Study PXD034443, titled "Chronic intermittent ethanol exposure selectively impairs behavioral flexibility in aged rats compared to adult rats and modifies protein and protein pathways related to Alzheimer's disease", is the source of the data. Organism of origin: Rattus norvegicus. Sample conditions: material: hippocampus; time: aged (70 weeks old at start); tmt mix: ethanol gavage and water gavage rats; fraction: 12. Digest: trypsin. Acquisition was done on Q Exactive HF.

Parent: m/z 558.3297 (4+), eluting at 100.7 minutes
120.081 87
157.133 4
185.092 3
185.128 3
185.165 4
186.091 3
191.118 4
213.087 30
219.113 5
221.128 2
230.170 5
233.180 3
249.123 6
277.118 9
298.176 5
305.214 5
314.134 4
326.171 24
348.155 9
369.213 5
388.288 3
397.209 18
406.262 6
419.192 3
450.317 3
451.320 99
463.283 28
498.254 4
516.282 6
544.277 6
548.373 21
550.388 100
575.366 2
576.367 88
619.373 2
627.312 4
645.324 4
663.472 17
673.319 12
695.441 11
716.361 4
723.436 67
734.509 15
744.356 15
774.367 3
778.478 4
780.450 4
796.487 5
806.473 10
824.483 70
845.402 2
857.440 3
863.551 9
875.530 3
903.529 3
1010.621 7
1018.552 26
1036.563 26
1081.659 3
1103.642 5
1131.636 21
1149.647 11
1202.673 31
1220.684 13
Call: [TMTpro]-TGLFTPDLAFEAIVK[TMTpro]
Confidence: firm
Other candidates: none found
Modified residues: a TMTpro tag on the N-terminus and a TMTpro tag on K15; Formula: C93[13C]14H170N18[15N]4O28; Precursor error: -0.4 ppm; Bonds covered: 13 of 14; Taxon: Rattus norvegicus; Order not shown by the fragments: P6-D7
Explained peaks:
ion	m/z
immonium F	120.081
int(LA-CO)	157.133
int(PD-CO)	185.092
int(LA)	185.128
int(AF-CO)	191.118
int(PD)	213.087
int(AF)	219.113
int(FT-CO)	221.128
int(FT)	249.123
int(FE)	277.118
cleaved tag	305.214
int(TPD)	314.134
int(PDL)	326.171
int(AFE)	348.155
int(PDLA)	397.209
b1	406.262
int(AFEA)	419.192
y1	451.320
b2	463.283
int(PDLAF)	544.277
a3	548.373
y2	550.388
b3	576.367
y3	663.472
int(PDLAFE)	673.319
a4	695.441
b4	723.436
y4	734.509
a5	796.487
b5-H2O	806.473
b5	824.483
y5	863.551
b6-H2O	903.529
y6	1010.621
b7-H2O	1018.552
b7	1036.563
y7	1081.659
b8-H2O	1131.636
b8	1149.647
b9-H2O	1202.673
b9	1220.684